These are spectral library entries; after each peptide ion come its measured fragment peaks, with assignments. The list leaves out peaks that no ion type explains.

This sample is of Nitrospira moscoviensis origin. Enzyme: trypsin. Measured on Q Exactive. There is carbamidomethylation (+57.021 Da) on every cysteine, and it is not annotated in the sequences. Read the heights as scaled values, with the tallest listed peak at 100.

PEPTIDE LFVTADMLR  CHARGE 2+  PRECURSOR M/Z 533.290
86.0966: 86 imm(L/I)
104.0531: 2 imm(M)
112.0872: 2 imm(R-NH3)
120.0804: 86 imm(F)
158.0915: 3 y1-NH3
173.1282: 6 internal-VT-CO
175.1182: 25 y1
183.1124: 2 internal-VT-H2O
201.1233: 7 internal-VT
219.1478: 10 internal-FV-CO
233.1635: 100 a2
245.1299: 3 internal-ML
247.0721: 2 internal-DM
247.1439: 2 internal-FV
261.1584: 49 b2
271.1749: 6 y2-NH3
288.1177: 6 internal-TAD
288.2018: 5 y2
387.1839: 2 internal-VTAD
402.2149: 4 y3-NH3
419.1558: 2 internal-TADM
419.2409: 25 y3
605.3054: 18 y5
689.3317: 2 y6-NH3
706.3522: 55 y6
787.4047: 3 y7-H2O
805.4193: 55 y7
952.4851: 8 y8
Assignment confidence: high, 99%

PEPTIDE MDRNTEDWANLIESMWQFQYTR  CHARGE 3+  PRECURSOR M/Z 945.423
199.1797: 14 internal-LI-CO
200.1387: 17 internal-NL-CO
215.1379: 10 internal-IE-CO
227.1741: 7 internal-LI
228.1328: 13 internal-NL
243.1321: 12 internal-IE
274.1170: 9 internal-DW-CO
276.1332: 8 internal-QF
276.1656: 22 y2
299.1704: 10 internal-ANL
302.1126: 10 internal-DW
312.1543: 10 internal-IES-H2O
315.1414: 12 internal-WQ
330.1646: 8 internal-IES
439.2296: 39 y3
524.7097: 11 b8++
551.2245: 7 b9-H2O++
560.2294: 16 b9++
567.2859: 26 y4
617.2477: 30 b10++
618.2615: 9 b5
673.7888: 53 b11++
714.3538: 70 y5
747.3047: 19 b6
825.3815: 18 y6-NH3
842.4115: 58 y6
862.3312: 76 b7
1011.4683: 10 y7-NH3
1028.4882: 100 y7
1048.4147: 23 b8
1091.4596: 8 a9
1119.4402: 34 b9
1159.5242: 24 y8
1233.4904: 56 b10
1246.5593: 66 y9
1318.5703: 21 a11
1346.5709: 30 b11
1357.5903: 12 y10-H2O
1375.6041: 90 y10
1488.6901: 33 y11
Assignment confidence: high, 99%

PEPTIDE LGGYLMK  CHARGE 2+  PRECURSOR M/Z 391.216
84.0810: 8 imm(K-NH3)
86.0966: 100 imm(L/I)
104.0530: 2 imm(M)
129.1014: 8 y1-H2O
130.0859: 4 y1-NH3
136.0752: 9 imm(Y)
143.1172: 4 a2
147.1118: 7 y1
171.1120: 4 b2
260.1415: 2 y2-H2O
278.1125: 15 internal-GGY
278.1515: 11 y2
334.1748: 3 internal-GYL
611.3172: 2 y5
668.3420: 9 y6
Assignment confidence: high, 98%

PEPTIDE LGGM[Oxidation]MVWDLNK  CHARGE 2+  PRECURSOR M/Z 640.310
104.0527: 100 imm(M)
129.1017: 15 y1-H2O
130.0858: 4 y1-NH3
147.1118: 9 y1
159.0907: 6 imm(W)
201.1229: 2 internal-DL-CO
203.1199: 8 internal-MV-CO
228.1332: 3 b3
229.1169: 2 internal-DL
231.1152: 4 internal-MV
244.1287: 4 y2-NH3
261.1543: 19 y2
286.1526: 2 internal-VW
302.1124: 7 internal-WD
343.1608: 2 internal-DLN
357.2109: 4 y3-NH3
374.2381: 9 y3
401.1793: 6 internal-VWD
415.1934: 3 internal-WDL
472.2398: 2 y4-NH3
489.2621: 9 y4
532.2205: 2 internal-MVWD
658.3109: 3 y5-NH3
675.3419: 20 y5
774.4163: 11 y6
Assignment confidence: fairly high, 90%
Also possible: LGGMM[Oxidation]VWDLNK, very low, 5%